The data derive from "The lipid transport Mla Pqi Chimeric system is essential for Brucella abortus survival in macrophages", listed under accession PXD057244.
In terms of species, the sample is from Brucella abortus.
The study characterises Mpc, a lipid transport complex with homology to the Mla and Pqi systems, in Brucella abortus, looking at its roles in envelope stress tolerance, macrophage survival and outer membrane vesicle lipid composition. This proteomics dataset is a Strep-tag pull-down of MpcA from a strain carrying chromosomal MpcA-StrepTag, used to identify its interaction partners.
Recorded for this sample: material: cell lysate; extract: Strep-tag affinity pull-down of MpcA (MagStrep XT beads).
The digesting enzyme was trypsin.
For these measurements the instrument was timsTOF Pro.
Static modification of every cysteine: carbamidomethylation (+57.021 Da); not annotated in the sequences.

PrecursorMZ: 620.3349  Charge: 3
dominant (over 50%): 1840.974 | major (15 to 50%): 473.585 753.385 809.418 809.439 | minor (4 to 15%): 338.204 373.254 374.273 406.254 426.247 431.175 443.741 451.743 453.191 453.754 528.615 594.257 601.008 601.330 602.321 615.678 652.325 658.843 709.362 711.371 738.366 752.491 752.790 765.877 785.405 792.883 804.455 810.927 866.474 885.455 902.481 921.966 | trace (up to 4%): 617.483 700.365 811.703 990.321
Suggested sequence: QILSTDATKPGATSDVVR, fairly confident, 90%
Monoisotopic mass: 1857.9796 Da
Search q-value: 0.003
From protein: tRNA-dihydrouridine(20/20a) synthase (dusA, Q57DP3)
Order not fixed by the main ion series: Q1-I2, L3-S4, A7-D15, V16-R18
Peak assignments:
338.204  b3-17
373.254  y3
601.330  y12^2
658.843  y13^2
700.365  y14-18^2
709.362  y14^2
711.371  b7-18
809.418  y16^2